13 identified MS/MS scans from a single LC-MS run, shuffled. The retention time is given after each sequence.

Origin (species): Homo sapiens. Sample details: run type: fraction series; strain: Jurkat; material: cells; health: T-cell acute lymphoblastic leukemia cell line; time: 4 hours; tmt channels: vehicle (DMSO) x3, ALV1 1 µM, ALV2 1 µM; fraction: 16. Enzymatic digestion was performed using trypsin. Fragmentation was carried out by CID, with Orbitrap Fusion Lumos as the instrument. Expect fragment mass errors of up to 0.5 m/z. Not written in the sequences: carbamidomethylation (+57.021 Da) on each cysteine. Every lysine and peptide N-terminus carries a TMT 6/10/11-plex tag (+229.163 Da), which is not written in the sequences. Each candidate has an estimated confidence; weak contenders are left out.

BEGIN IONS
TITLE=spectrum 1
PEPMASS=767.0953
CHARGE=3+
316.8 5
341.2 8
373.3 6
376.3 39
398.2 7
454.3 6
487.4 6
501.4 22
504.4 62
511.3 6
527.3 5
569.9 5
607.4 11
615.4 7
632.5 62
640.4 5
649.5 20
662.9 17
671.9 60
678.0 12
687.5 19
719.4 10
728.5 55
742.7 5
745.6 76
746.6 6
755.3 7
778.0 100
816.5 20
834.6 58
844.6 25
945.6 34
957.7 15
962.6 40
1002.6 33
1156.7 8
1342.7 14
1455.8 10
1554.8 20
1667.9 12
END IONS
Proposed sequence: TAVWEEGPGGELVIQQK
Certainty: secure, 99%
Other candidates: none
Labelled peaks: 316.8 y3++, 373.3 y4++, 376.3 y1+, 487.4 y2-NH3+, 501.4 b3+, 504.4 y2+, 569.9 b9-H2O++, 607.4 b10++, 615.4 y3-NH3+, 632.5 y3+, 640.4 y10-H2O++, 649.5 y10++, 662.9 b11-H2O++, 671.9 b11++, 678.0 y11++, 687.5 b4+, 719.4 b12-H2O++, 728.5 b12++, 742.7 y12++, 745.6 y4+, 746.6 y4+ isotope, 778.0 b13++, 816.5 b5+, 834.6 b14++, 844.6 y5+, 945.6 b6+, 957.7 y6+, 962.6 b16++, 1002.6 b7+, 1156.7 b9+, 1342.7 b11+, 1455.8 b12+, 1554.8 b13+, 1667.9 b14+
Eluted at 145.4 min

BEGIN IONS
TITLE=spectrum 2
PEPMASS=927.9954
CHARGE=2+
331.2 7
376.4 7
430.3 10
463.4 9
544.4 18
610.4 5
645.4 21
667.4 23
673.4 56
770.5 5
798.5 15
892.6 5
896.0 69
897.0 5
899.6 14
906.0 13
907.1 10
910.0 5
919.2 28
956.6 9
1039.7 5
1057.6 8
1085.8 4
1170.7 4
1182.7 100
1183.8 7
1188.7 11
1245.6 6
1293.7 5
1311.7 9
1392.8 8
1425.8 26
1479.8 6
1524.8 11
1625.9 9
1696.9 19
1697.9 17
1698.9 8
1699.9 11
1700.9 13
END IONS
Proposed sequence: TVNEPWTMGFSK
Certainty: secure, 99%
Other candidates: none
Labelled peaks: 331.2 b1+, 376.4 y1+, 430.3 b2+, 463.4 y2+, 544.4 b3+, 610.4 y3+, 645.4 a4+, 667.4 y4+, 673.4 b4+, 770.5 b5+, 798.5 y5+, 899.6 y6+, 919.2 prec-H2O++, 956.6 b6+, 1039.7 b7-H2O+, 1057.6 b7+, 1085.8 y7+, 1170.7 b8-H2O+, 1182.7 y8+, 1183.8 y8+ isotope, 1188.7 b8+, 1245.6 b9+, 1293.7 y9-H2O+, 1311.7 y9+, 1392.8 b10+, 1425.8 y10+, 1479.8 b11+, 1524.8 y11+
Eluted at 147.6 min

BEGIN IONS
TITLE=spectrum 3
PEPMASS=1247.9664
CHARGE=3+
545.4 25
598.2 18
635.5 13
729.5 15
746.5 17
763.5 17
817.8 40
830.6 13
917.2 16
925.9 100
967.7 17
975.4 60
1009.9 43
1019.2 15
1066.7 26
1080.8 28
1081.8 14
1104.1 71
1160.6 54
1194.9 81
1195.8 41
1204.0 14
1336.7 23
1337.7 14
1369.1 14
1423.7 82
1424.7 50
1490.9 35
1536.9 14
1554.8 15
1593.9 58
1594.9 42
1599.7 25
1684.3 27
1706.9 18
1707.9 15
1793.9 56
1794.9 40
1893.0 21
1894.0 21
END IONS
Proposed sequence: ISDAITHLNPENVTDVSLGISSNEQDQGSDK
Certainty: secure, 99%
Other candidates: none
Labelled peaks: 545.4 b3+, 598.2 b9++, 635.5 y4+, 729.5 b5+, 746.5 y5-NH3+, 763.5 y5+, 817.8 b13++, 830.6 b6+, 925.9 b15++, 967.7 b7+, 975.4 b16++, 1080.8 b8+, 1081.8 b8+ isotope, 1104.1 b19++, 1160.6 b20++, 1194.9 b9+, 1195.8 b9+ isotope, 1204.0 b21++, 1336.7 y10+, 1337.7 y10+ isotope, 1369.1 b24++, 1423.7 y11+, 1424.7 y11+ isotope, 1536.9 y12+, 1593.9 y13+, 1594.9 y13+ isotope, 1599.7 y28++, 1684.3 b30++, 1706.9 y14+, 1707.9 y14+ isotope, 1793.9 y15+, 1794.9 y15+ isotope, 1893.0 y16+, 1894.0 y16+ isotope
Eluted at 170.9 min

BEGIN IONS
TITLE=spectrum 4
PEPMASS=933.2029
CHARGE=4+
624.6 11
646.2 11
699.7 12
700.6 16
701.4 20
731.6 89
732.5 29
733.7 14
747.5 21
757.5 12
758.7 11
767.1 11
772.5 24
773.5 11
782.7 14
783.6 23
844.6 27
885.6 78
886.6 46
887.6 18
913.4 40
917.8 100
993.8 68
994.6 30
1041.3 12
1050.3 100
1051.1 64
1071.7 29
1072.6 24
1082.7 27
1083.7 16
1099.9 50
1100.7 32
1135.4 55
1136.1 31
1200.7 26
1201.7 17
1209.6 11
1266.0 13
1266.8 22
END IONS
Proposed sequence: QDVEALWENM(ox)AVIDCFASDHAPHTLEEK
Certainty: secure, 99%
Other candidates: none
Labelled peaks: 624.6 y14+++, 646.2 y9++, 700.6 y16+++, 701.4 b4+, 733.7 y17+++, 747.5 y4+, 767.1 b11++, 772.5 b5+, 773.5 b5+ isotope, 782.7 y12++, 885.6 b6+, 886.6 b6+ isotope, 993.8 y15++, 1050.3 y16++, 1071.7 b7+, 1072.6 b7+ isotope, 1082.7 y7+, 1083.7 y7+ isotope, 1099.9 y17++, 1135.4 y18++, 1200.7 b8+, 1201.7 b8+ isotope, 1266.0 y20++
Eluted at 186.3 min

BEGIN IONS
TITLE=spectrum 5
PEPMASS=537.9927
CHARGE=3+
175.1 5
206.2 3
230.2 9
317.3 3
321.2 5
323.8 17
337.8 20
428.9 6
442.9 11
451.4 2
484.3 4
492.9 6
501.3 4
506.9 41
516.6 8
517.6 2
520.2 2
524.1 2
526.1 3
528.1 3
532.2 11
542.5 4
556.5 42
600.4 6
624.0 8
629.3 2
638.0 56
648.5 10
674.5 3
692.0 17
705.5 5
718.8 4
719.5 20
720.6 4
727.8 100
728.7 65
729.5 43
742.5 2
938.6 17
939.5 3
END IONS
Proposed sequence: SKPLQVYYR
Certainty: secure, 99%
Other candidates: none
Labelled peaks: 175.1 y1+, 317.3 b1+, 321.2 y2-NH3+, 337.8 b2++, 442.9 b4++, 484.3 y3-NH3+, 501.3 y3+, 506.9 b5++, 532.2 prec-H2O+++, 556.5 b6++, 600.4 y4+, 638.0 b7++, 648.5 y8++, 674.5 b2+, 719.5 b8++, 938.6 y7+, 939.5 y7+ isotope
Eluted at 52.8 min

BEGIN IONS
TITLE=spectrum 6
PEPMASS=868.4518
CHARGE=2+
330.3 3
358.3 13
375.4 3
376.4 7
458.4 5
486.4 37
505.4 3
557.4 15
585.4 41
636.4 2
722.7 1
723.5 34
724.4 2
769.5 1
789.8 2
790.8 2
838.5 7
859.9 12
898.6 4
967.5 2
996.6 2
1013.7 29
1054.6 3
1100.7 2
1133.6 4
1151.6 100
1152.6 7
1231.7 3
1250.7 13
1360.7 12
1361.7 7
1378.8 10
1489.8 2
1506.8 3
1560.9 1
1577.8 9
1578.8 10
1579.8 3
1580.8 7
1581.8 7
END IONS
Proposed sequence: QQVPSEDSMEK
Certainty: secure, 99%
Other candidates: none
Labelled peaks: 330.3 a1+, 358.3 b1+, 376.4 y1+, 458.4 a2+, 486.4 b2+, 505.4 y2+, 557.4 a3+, 585.4 b3+, 636.4 y3+, 723.5 y4+, 724.4 y4+ isotope, 769.5 b5+, 838.5 y5+, 859.9 prec-H2O++, 898.6 b6+, 967.5 y6+, 996.6 b7-NH3+, 1013.7 b7+, 1054.6 y7+, 1100.7 b8+, 1133.6 y8-H2O+, 1151.6 y8+, 1152.6 y8+ isotope, 1231.7 b9+, 1250.7 y9+, 1360.7 b10+, 1378.8 y10+
Eluted at 36.8 min

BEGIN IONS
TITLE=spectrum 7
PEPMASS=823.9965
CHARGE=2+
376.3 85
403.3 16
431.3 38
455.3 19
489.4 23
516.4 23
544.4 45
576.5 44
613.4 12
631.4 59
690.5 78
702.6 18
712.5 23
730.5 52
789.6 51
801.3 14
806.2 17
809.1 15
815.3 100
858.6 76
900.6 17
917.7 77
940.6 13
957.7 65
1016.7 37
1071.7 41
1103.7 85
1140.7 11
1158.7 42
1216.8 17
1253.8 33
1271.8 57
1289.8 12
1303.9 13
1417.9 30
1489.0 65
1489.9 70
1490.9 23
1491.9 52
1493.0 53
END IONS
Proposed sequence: GGSISVQVNSIK
Certainty: secure, 99%
Other candidates: none
Labelled peaks: 376.3 y1+, 403.3 a3+, 431.3 b3+, 489.4 y2+, 516.4 a4+, 544.4 b4+, 576.5 y3+, 613.4 b5-H2O+, 631.4 b5+, 690.5 y4+, 702.6 a6+, 712.5 b6-H2O+, 730.5 b6+, 789.6 y5+, 815.3 prec-H2O++, 858.6 b7+, 900.6 y6-NH3+, 917.7 y6+, 940.6 b8-NH3+, 957.7 b8+, 1016.7 y7+, 1071.7 b9+, 1103.7 y8+, 1140.7 b10-H2O+, 1158.7 b10+, 1216.8 y9+, 1253.8 b11-H2O+, 1271.8 b11+, 1303.9 y10+
Eluted at 81.1 min

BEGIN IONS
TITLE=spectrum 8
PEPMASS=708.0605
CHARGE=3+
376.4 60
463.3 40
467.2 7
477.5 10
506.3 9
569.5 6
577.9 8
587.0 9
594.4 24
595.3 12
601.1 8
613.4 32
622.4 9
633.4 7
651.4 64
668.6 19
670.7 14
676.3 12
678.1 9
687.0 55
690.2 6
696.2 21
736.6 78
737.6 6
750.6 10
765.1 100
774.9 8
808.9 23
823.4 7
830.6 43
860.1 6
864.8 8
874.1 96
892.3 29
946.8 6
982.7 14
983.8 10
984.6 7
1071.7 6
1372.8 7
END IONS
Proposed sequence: LLLVGGCETAEVGMSK
Certainty: secure, 99%
Other candidates: none
Labelled peaks: 376.4 y1+, 463.3 y2+, 569.5 b3+, 577.9 b9-H2O++, 587.0 b9++, 594.4 y3+, 595.3 y3+ isotope, 613.4 b10-H2O++, 622.4 b10++, 633.4 y4-H2O+, 651.4 y4+, 668.6 b4+, 670.7 y10++, 678.1 b11-H2O++, 687.0 b11++, 736.6 b12++, 750.6 y5+, 765.1 b13++, 830.6 b14++, 874.1 b15++, 1071.7 b8+, 1372.8 b11+
Eluted at 167.3 min

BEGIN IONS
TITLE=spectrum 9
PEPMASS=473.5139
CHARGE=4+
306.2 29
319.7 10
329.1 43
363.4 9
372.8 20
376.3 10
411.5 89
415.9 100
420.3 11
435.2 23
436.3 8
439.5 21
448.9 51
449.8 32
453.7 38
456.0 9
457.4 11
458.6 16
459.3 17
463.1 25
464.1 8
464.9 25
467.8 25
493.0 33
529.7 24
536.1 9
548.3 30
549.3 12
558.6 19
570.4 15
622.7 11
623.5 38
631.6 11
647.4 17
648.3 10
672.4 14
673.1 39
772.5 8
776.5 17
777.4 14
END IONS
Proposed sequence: KPHYMEVLEMR
Certainty: secure, 99%
Other candidates: none
Labelled peaks: 306.2 y2+, 411.5 b3++, 415.9 b6+++, 435.2 y3+, 436.3 y3+ isotope, 448.9 b7+++, 493.0 b4++, 536.1 y8++, 548.3 y4+, 549.3 y4+ isotope, 558.6 b5++, 647.4 y5+, 672.4 b7++, 776.5 y6+
Eluted at 77.0 min

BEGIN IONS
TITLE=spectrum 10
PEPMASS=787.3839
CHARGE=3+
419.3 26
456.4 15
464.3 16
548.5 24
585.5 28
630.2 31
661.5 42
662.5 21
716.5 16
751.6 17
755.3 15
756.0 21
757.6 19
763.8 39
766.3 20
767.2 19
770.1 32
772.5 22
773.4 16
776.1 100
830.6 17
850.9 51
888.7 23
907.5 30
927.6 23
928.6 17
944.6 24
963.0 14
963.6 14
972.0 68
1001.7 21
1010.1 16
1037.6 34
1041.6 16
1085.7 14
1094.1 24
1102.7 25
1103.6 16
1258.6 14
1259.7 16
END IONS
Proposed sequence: LIEMNGGGTGCNHELEMIR
Certainty: secure, 99%
Other candidates: none
Labelled peaks: 419.3 y3+, 456.4 b2+, 548.5 y4+, 585.5 b3+, 630.2 y10++, 661.5 y5+, 662.5 y5+ isotope, 716.5 b4+, 766.3 y14++, 772.5 y6-H2O+, 830.6 b5+, 888.7 y16++, 927.6 y7+, 928.6 y7+ isotope, 944.6 b7+, 1001.7 b8+, 1041.6 y8+, 1102.7 b9+, 1103.6 b9+ isotope, 1258.6 y10+
Eluted at 108.3 min

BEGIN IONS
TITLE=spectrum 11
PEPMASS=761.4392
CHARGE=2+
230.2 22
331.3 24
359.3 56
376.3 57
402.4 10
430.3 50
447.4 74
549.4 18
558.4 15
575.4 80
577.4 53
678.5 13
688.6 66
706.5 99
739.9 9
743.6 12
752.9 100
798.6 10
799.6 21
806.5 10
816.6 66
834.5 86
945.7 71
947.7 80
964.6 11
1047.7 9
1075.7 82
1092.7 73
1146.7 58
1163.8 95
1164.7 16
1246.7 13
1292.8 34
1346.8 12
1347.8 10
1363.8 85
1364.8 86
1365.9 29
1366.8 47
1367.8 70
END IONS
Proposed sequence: EAFEQLQAK
Certainty: secure, 99%
Other candidates: none
Labelled peaks: 331.3 a1+, 359.3 b1+, 376.3 y1+, 402.4 a2+, 430.3 b2+, 447.4 y2+, 549.4 a3+, 558.4 y3-NH3+, 575.4 y3+, 577.4 b3+, 678.5 a4+, 688.6 y4+, 706.5 b4+, 752.9 prec-H2O++, 798.6 y5-H2O+, 799.6 y5-NH3+, 806.5 a5+, 816.6 y5+, 834.5 b5+, 945.7 y6+, 947.7 b6+, 1047.7 a7+, 1075.7 b7+, 1092.7 y7+, 1146.7 b8+, 1163.8 y8+, 1164.7 y8+ isotope
Eluted at 76.0 min

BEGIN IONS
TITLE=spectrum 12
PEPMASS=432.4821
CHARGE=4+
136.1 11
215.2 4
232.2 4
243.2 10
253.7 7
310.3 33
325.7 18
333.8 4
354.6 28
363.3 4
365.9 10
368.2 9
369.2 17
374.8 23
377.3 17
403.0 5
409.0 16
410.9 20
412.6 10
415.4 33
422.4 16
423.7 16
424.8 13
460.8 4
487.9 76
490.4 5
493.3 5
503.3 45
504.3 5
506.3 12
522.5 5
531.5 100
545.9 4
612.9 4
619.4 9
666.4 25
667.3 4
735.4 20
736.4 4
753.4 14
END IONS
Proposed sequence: GTDYSILEIHHGR
Certainty: secure, 99%
Other candidates: none
Labelled peaks: 136.1 imm(Y), 215.2 y2-NH3+, 232.2 y2+, 253.7 y4++, 310.3 y5++, 325.7 y8+++, 354.6 y9+++, 365.9 y6-H2O++, 369.2 y3+, 374.8 y6++, 377.3 b5++, 409.0 y10+++, 422.4 y7-H2O++, 487.9 y8++, 490.4 b7++, 503.3 b3+, 504.3 b3+ isotope, 506.3 y4+, 531.5 y9++, 545.9 b8-H2O++, 612.9 y10++, 619.4 y5+, 666.4 b4+, 667.3 b4+ isotope, 735.4 b5-H2O+, 736.4 b5-H2O+ isotope, 753.4 b5+
Eluted at 42.7 min

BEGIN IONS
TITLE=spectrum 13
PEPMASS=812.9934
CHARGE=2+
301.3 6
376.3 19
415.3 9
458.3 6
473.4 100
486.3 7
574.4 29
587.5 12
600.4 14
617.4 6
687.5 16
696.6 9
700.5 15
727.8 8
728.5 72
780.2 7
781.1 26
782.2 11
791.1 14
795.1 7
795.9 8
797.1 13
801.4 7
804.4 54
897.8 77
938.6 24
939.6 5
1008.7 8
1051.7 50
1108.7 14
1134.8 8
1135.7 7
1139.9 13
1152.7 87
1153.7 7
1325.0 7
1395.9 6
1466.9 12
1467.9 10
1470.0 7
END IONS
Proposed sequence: ANANQPLLTPK
Certainty: secure, 99%
Other candidates: none
Labelled peaks: 301.3 b1+, 376.3 y1+, 415.3 b2+, 458.3 a3+, 473.4 y2+, 486.3 b3+, 574.4 y3+, 600.4 b4+, 687.5 y4+, 700.5 a5+, 728.5 b5+, 804.4 prec-H2O++, 897.8 y6+, 938.6 b7+, 939.6 b7+ isotope, 1008.7 y7-NH3+, 1051.7 b8+, 1134.8 b9-H2O+, 1139.9 y8+, 1152.7 b9+, 1153.7 b9+ isotope, 1325.0 y10+
Eluted at 66.0 min